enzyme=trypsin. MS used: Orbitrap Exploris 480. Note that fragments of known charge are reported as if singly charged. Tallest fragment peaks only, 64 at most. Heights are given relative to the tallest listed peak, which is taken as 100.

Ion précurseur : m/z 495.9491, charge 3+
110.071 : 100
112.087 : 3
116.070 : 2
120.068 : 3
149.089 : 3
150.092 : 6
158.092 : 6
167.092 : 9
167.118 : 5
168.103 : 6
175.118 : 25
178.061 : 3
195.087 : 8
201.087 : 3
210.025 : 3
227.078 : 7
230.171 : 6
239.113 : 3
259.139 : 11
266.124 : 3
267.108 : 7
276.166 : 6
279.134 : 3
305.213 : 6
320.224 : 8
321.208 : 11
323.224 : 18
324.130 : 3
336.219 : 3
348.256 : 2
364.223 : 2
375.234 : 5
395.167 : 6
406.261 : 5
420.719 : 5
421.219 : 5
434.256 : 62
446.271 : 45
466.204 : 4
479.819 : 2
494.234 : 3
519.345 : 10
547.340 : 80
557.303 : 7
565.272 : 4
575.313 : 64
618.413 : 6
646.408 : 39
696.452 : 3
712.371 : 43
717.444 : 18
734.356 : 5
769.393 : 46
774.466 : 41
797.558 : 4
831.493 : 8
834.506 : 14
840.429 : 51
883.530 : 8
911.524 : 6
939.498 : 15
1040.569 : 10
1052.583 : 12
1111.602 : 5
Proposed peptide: (+304.21)-ELVAGHEAVTR
ID confidence: very strong, 99%
Mods: a TMTpro tag on the N-terminus | Calculated mass: 1484.8272 Da | Explained intensity: 85% | Bond coverage: 10 of 10
Fragment ions: 110.071 -> Imm-H; 112.087 -> Imm-R-NH3; 158.092 -> y1-NH3; 167.092 -> int. GH-CO; 175.118 -> y1; 195.087 -> int. GH; 201.087 -> int. EA; 239.113 -> int. HE-CO; 259.139 -> y2-NH3; 266.124 -> int. AGH; 267.108 -> int. HE; 276.166 -> y2; 305.213 -> tag ion; 324.130 -> int. GHE; 375.234 -> y3; 395.167 -> int. AGHE; 406.261 -> a1; 420.719 -> y8 2+; 421.219 -> y8 2+ isotope; 434.256 -> b1; 446.271 -> y4; 519.345 -> a2; 547.340 -> b2; 557.303 -> y5-H2O; 575.313 -> y5; 618.413 -> a3; 646.408 -> b3; 712.371 -> y6; 717.444 -> b4; 769.393 -> y7; 774.466 -> b5; 840.429 -> y8; 883.530 -> a6; 911.524 -> b6; 939.498 -> y9; 1040.569 -> b7; 1052.583 -> y10; 1111.602 -> b8